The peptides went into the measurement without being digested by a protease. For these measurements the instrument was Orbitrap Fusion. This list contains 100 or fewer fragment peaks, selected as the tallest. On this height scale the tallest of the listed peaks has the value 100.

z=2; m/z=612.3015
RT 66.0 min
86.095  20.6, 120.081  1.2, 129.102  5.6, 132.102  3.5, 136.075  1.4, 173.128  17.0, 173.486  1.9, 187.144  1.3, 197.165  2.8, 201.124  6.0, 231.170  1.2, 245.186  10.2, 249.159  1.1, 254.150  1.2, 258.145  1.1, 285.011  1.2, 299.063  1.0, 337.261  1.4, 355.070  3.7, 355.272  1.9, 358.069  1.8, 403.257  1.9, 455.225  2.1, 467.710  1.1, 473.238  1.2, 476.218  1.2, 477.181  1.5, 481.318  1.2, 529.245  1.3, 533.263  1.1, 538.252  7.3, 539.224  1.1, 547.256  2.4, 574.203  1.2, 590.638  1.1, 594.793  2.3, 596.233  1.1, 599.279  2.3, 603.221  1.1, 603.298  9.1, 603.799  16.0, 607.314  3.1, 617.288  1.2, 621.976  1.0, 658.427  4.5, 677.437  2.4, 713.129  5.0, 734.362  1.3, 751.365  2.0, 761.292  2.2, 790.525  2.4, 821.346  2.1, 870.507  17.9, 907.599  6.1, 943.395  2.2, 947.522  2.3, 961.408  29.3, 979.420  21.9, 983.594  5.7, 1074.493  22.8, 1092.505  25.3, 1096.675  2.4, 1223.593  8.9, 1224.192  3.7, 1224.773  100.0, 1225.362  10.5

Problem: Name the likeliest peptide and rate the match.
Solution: SLGGGTGSGM[Oxidation]GTLL (near certain, 99%)

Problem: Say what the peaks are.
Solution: 132.102 y1; 245.186 y2; 403.257 y4; 607.314 y6; 751.365 y8; 201.124 b2; 258.145 b3; 473.238 b6; 617.288 b8; 821.346 b10; 979.420 b12; 1092.505 b13; 455.225 b6-H2O; 599.279 b8-H2O; 961.408 b12-H2O; 1074.493 b13-H2O; 173.128 a2; 603.298 precursor-H2O++; 1223.593 precursor; 86.095 imm. L/I

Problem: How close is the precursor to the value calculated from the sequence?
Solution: That is an error of +1.7 ppm, since the calculated m/z is 612.3005.

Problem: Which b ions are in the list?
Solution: b2, b3, b6, b8, b10, b12 and b13.

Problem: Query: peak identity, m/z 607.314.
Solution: Ion y6 is the peak at m/z 607.314: the last 6 residues (GMGTLL), charge 1+.

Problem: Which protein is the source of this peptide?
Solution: Tubulin beta-3 chain (TUBB3, Q13509), residues 138 to 151; number of other genes with the same peptide: 9.